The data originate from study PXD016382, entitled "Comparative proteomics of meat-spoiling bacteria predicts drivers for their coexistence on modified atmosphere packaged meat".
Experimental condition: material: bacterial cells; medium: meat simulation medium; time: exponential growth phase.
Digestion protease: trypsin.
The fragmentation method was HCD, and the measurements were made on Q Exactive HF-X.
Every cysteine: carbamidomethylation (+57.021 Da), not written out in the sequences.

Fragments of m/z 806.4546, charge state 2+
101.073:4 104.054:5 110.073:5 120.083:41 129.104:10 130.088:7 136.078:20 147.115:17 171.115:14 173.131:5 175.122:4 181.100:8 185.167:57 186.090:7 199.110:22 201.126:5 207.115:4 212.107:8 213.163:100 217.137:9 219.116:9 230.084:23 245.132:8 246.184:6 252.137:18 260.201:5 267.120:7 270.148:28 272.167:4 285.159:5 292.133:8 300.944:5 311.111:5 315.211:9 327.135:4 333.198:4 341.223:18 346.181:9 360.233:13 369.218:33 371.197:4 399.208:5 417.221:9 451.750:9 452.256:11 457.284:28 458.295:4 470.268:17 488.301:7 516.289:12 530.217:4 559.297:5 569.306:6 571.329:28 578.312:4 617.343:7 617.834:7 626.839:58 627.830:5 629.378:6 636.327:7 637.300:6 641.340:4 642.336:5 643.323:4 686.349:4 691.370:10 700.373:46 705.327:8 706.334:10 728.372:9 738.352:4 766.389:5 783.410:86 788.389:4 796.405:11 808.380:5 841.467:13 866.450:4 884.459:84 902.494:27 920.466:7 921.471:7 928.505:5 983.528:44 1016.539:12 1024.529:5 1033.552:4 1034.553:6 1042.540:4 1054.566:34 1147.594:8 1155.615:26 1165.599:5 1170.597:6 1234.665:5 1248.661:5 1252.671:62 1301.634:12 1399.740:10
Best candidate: VIFPTAVTPDNPNVK (prob. 99%)
Calculated mass: 1610.8668 Da | Precursor mass error: +17.3 ppm | Backbone bonds with an ion: 13 of 14 | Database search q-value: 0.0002 | From protein: DUF2207 domain-containing protein (RAK27_04975, A0AAW9JRS7) | Protein's organism: Carnobacterium maltaromaticum | Precursor neutral mass: 1610.895 Da | Residues whose order the peaks leave open: V1-I2
Fragment matches: 147.115 y1 | 246.184 y2 | 571.329 y5 | 686.349 y6 | 783.410 y7 | 884.459 y8 | 983.528 y9 | 1054.566 y10 | 578.312 y11++ | 626.839 y12++ | 1399.740 y13 | 700.373 y13++ | 213.163 b2 | 360.233 b3 | 457.284 b4 | 629.378 b6 | 1155.615 b11 | 1252.671 b12 | 129.104 y1-H2O | 130.088 y1-NH3 | 766.389 y7-NH3 | 866.450 y8-H2O | 569.306 y11-H2O++ | 617.834 y12-H2O++ | 691.370 y13-H2O++ | 1234.665 b12-H2O | 185.167 a2 | 171.115 internal AV | 173.131 internal VT-CO | 181.100 internal PT-H2O | 199.110 internal PT | 201.126 internal VT | 212.107 internal NP | 217.137 internal FP-CO | 245.132 internal FP | 252.137 internal PTA-H2O | 270.148 internal PTA | 327.135 internal PDN | 346.181 internal FPT | 369.218 internal PTAV | 417.221 internal FPTA | 470.268 internal PTAVT | 637.300 internal PDNPNV | 120.083 F immonium